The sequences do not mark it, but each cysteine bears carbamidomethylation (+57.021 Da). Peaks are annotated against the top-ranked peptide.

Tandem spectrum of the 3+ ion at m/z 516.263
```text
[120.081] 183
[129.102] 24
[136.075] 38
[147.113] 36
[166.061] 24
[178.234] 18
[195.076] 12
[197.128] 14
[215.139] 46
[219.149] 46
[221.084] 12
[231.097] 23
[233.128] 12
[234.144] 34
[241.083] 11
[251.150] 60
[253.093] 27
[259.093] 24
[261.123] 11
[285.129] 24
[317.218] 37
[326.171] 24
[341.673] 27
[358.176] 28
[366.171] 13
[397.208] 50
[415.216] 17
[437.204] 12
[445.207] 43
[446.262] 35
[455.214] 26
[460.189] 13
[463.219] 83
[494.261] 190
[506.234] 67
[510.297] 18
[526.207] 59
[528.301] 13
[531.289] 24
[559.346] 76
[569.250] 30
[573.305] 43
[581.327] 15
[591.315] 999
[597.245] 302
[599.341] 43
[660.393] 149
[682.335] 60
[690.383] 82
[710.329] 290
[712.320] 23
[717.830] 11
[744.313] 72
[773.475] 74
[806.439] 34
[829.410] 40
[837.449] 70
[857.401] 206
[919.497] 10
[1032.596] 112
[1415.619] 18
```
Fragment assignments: 120.08 is F immonium, 129.10 is y1-H2O, 136.08 is Y immonium, 147.11 is y1, 197.13 is internal-VP, 233.13 is internal-PY-CO, 234.14 is y2, 251.15 is b2, 253.09 is internal-HD, 261.12 is internal-PY, 358.18 is internal-PPY, 397.21 is y3, 445.21 is internal-PPYS, 460.19 is internal-DCAI, 494.26 is y4, 526.21 is b4, 569.25 is a5, 573.31 is y5-H2O, 591.32 is y5, 597.25 is b5, 682.34 is a6, 690.38 is y6, 710.33 is b6, 837.45 is y7, 857.40 is b7
Call: IHDCAIFVPPYSK (very strong, 99%)
Monoisotopic mass: 1545.7650 Da | Share of listed intensity explained: 69% | From protein: Uncharacterized protein LOC113496472 (LOC113496472, A0A7E5VT48) | Protein's organism: Trichoplusia ni | Stretches of unproven order: I1-H2, D3-C4

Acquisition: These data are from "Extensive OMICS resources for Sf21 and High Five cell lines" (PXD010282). Organisms in this study: Spodoptera frugiperda and Trichoplusia ni. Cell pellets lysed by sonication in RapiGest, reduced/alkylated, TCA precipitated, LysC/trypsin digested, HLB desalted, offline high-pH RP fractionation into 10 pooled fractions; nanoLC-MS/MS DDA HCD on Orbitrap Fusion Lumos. Sample details: strain: High Five; material: cells; extract: tryptic peptides, high pH reversed-phase prefractionated; method: MaxQuant Andromeda peak list, HCD FTMS. Enzyme used for proteolysis: trypsin. Fragment peaks have been charge-reduced to 1+ wherever their charge could be determined.